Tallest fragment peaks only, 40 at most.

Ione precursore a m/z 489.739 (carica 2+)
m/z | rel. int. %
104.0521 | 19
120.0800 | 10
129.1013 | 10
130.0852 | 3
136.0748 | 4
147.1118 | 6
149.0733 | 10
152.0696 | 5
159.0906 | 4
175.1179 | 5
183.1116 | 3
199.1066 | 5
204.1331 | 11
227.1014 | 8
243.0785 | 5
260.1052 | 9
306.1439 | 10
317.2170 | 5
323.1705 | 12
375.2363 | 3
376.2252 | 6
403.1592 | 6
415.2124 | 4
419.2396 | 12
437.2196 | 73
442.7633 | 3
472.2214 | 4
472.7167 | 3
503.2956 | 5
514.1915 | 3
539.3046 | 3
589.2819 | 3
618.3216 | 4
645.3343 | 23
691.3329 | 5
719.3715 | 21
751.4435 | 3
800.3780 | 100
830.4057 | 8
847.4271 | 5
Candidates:
  MQTDWIGK, 0.99
Modified residues: none
Chemical formula: C43H67N11O13S
Calculated monoisotopic mass: 977.4641 Da
Cleavages seen: 7 of 7
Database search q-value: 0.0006
Precursor neutral mass: 977.463 Da
Residues the ladder does not order: none
Labelled peaks: [(719.3715, "y6"), (104.0521, "immonium M"), (204.1331, "y2"), (129.1013, "y1-H2O"), (260.1052, "b2"), (830.4057, "y7-NH3"), (403.1592, "internal TDW"), (147.1118, "y1"), (847.4271, "y7"), (503.2956, "y4"), (317.2170, "y3"), (243.0785, "b2-NH3"), (159.0906, "immonium W"), (618.3216, "y5"), (415.2124, "y7-H2O++"), (130.0852, "y1-NH3")]

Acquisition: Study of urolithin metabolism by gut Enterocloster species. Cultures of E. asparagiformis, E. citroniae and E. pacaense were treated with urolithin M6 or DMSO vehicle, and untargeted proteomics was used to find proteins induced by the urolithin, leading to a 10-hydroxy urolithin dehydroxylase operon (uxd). The sample: material: cell lysate; treatment: vehicle (DMSO); time: 4 h. The digesting enzyme was trypsin. Data acquired on Orbitrap Fusion.